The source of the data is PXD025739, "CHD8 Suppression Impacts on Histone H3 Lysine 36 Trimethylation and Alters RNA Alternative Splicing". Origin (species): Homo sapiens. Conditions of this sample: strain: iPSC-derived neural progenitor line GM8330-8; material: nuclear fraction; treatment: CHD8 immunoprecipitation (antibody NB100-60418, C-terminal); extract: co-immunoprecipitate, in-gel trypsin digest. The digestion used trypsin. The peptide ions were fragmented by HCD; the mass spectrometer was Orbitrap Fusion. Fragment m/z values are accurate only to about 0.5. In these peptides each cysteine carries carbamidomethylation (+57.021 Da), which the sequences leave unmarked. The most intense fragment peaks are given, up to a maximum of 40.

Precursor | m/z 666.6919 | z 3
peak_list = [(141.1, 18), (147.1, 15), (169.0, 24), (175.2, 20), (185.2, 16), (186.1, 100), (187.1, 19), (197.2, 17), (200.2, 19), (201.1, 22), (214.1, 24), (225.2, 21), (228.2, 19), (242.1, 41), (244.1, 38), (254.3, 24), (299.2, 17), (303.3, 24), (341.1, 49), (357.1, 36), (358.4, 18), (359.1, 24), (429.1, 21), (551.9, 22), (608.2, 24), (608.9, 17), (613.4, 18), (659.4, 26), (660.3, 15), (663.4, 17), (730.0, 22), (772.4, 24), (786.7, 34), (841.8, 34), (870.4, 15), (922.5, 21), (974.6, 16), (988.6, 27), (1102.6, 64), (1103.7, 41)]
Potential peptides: no reliable match
Precursor neutral mass: 1997.054 Da